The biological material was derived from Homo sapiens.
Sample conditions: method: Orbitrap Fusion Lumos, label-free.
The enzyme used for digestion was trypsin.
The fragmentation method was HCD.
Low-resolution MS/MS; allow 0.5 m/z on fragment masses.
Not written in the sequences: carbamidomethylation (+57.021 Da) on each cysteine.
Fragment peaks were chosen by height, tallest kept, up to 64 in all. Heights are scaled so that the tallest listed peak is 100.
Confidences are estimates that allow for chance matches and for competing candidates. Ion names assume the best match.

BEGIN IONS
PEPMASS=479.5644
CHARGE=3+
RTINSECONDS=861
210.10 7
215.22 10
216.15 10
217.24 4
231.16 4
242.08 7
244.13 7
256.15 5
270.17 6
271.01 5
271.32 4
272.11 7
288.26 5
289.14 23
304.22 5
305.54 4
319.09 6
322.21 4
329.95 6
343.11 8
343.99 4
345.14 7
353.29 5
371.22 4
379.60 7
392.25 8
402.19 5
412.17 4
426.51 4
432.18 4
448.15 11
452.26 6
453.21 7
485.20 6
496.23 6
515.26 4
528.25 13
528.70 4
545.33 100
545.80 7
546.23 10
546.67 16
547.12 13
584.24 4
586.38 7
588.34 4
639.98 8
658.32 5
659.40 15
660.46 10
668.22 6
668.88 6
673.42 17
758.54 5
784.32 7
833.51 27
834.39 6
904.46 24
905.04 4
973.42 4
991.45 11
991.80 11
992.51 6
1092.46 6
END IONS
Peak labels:
ion	m/z
b3	216.15
y2-H2O	256.15
b4	345.14
y4	448.15
y9++	496.23
b6-H2O	515.26
y5-NH3	528.25
y5	545.33
y10++	546.67
y12++	639.98
y13-H2O++	659.40
y6	673.42
y7	833.51
y7 iso1	834.39
y8	904.46
y9	991.45
Best hit: TGGETSACKPSSVR (0.99)
Precursor mass error: -0.8 ppm | Share of listed intensity explained: 48% | Cleavages seen: 9 of 13 | Precursor neutral mass: 1435.671 Da